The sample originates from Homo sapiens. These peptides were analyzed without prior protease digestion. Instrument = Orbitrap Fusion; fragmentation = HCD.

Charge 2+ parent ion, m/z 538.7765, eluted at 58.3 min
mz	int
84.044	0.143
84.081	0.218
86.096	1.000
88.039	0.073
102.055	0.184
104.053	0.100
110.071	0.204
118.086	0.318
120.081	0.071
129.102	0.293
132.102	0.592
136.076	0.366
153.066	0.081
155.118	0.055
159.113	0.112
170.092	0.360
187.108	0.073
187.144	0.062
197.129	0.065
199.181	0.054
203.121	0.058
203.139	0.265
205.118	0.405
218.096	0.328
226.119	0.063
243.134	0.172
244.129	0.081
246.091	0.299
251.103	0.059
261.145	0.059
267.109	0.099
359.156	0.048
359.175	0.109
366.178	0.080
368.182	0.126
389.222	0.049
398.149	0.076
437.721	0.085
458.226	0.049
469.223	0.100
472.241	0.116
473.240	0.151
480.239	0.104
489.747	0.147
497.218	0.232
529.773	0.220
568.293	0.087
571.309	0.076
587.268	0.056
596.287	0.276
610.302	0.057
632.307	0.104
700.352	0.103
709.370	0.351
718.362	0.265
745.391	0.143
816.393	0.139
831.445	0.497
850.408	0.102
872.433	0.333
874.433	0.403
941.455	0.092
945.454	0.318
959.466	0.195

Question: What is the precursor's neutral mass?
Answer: The calculation (m/z − 1.00728) × 2 returns 1075.538 Da.

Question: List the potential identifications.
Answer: VMEHVIYSV
Confidence in the match: 99%

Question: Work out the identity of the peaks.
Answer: 118.086 [y1], 205.118 [y2], 368.182 [y3], 497.218 [b4], 596.287 [b5], 709.370 [b6], 872.433 [b7], 959.466 [b8], 480.239 [b8²⁺], 187.108 [y2-H2O], 941.455 [b8-H2O], 203.121 [a2], 469.223 [a4], 568.293 [a5], 529.773 [parent-H2O²⁺], 366.178 [int(EHV)], 398.149 [int(MEH)], 84.044 [E-H2O immonium], 86.096 [L/I immonium], 102.055 [E immonium], 104.053 [M immonium], 110.071 [H immonium], 136.076 [Y immonium]

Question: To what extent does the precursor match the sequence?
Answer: Since the calculated m/z is 538.7759, the error works out to +1.1 ppm.